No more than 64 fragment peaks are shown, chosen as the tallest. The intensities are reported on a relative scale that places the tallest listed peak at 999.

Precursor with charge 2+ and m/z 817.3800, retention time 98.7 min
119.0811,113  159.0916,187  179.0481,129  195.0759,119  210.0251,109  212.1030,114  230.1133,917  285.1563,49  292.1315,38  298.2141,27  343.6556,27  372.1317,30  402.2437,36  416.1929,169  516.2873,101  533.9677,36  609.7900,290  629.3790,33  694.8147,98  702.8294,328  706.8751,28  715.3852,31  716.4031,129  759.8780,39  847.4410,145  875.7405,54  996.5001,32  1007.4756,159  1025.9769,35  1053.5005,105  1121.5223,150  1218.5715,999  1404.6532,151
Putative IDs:
#1 TQWPNC(+57.02)MSINNIR (99%)
Modified residues: carbamidomethylation on C6
Precursor error: -2.8 ppm
Explained intensity: 79%
Bonds covered: 9 of 12
Source protein: Cathepsin B-like cysteine proteinase 4 (cpr-4, P43508)
Residues the ladder does not order: T1-Q2, N11-R13
Peak identities:
159.0916	Imm-W
212.1030	b2-H2O
230.1133	b2
372.1317	int. PNC(+57.02)
402.2437	y3
416.1929	b3
516.2873	y4
609.7900	y10^2
629.3790	y5
702.8294	y11^2
716.4031	y6
847.4410	y7
1007.4756	y8
1121.5223	y9
1218.5715	y10
1404.6532	y11

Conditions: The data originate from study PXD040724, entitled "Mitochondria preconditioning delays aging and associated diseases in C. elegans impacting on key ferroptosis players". In terms of species, the sample is from Caenorhabditis elegans. Recorded for this sample: material: whole worms; extract: tryptic digest of worm lysate. Proteolysis: trypsin. The experiment used Q Exactive as its mass spectrometer.